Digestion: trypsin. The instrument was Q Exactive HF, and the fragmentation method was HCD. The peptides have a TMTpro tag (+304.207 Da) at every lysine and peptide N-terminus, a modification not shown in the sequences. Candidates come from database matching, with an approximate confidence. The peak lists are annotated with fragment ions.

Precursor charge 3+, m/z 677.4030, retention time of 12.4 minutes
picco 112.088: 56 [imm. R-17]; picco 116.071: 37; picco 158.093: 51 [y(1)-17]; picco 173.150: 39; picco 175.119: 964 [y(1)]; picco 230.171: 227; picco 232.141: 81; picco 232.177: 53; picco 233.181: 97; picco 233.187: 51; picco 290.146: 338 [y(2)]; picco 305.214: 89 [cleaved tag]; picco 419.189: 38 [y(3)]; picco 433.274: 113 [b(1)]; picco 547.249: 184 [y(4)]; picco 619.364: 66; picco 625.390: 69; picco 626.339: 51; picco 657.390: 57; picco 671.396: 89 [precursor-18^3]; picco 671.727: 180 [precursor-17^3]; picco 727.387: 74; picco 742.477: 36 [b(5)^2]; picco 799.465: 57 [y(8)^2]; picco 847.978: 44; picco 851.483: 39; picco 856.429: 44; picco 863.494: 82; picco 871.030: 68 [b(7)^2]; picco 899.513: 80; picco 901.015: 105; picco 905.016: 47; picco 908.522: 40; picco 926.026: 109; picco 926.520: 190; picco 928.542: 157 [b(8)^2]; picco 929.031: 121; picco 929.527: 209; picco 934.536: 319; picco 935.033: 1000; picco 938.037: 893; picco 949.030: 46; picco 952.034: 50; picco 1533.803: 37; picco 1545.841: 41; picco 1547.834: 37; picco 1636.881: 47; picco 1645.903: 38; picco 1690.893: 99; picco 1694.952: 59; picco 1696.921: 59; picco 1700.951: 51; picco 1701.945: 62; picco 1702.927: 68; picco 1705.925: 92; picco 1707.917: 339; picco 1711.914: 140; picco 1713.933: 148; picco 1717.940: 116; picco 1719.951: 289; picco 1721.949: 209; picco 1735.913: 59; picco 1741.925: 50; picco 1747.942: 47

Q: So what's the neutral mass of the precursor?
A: It is 2029.187 Da, since (m/z − 1.00728) × 3 gives that value.

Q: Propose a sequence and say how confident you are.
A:
1. QGKKEQEDR 0.99

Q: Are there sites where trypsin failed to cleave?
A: 2 (after K3 and K4).

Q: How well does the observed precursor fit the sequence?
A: From the calculated m/z, 677.3985, an error of +6.6 ppm follows.